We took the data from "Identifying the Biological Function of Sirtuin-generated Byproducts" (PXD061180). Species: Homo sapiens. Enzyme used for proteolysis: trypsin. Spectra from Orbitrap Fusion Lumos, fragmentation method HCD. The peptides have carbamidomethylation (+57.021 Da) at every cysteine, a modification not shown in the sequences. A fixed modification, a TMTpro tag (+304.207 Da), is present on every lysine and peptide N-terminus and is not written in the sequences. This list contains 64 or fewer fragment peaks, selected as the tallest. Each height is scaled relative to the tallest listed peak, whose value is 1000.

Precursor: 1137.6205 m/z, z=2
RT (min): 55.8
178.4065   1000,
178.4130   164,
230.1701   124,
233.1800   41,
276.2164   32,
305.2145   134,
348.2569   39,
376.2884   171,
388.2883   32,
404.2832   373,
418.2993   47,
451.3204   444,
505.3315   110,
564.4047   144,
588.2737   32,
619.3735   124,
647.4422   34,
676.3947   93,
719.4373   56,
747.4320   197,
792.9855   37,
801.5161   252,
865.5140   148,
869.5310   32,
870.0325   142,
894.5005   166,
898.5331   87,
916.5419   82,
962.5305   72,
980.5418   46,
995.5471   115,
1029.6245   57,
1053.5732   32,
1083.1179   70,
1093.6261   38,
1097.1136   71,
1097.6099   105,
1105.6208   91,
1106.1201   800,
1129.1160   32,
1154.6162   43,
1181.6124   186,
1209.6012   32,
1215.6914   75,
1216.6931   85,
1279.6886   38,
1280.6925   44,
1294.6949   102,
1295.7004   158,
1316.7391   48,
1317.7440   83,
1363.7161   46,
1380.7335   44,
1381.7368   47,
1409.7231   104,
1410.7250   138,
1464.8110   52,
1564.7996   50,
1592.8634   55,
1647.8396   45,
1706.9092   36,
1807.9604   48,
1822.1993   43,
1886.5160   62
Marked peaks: {"451.3204": "y1 +K", "564.4047": "y2 +I", "865.5140": "y5 +PGM(ox)", "980.5418": "y6 +S(fo)", "1093.6261": "y7 +I", "1279.6886": "y9 +GE", "1380.7335": "y10 +T", "404.2832": "b1 +V", "505.3315": "b2 +T", "619.3735": "b3 +N", "676.3947": "b4 +G", "747.4320": "b5 +A", "894.5005": "b6 +F", "995.5471": "b7 +T", "1181.6124": "b9 +GE", "1294.6949": "b10 +I", "1409.7231": "b11 +S(fo)", "647.4422": "y3-CH4SO", "801.5161": "y5-CH4SO", "916.5419": "y6-CH4SO", "962.5305": "y6-H2O", "1029.6245": "y7-CH4SO", "1215.6914": "y9-CH4SO", "1316.7391": "y10-CH4SO", "1363.7161": "y10-NH3", "376.2884": "a1", "719.4373": "a5", "1381.7368": "a11", "1105.6208": "p-CH4SO^2+", "305.2145": "whole tag", "1216.6931": "y9-CH4SO isotope", "1280.6925": "y9 isotope", "1295.7004": "b10 isotope", "1410.7250": "b11 isotope"}
First choice: VTNGAFTGEIS(fo)PGM(ox)IK (likely); alternatively VTNGAFTGEIS(fo)P(ox)GMIK (unlikely)
These differ only in where the modification sits.
Observed mass: 2273.226 Da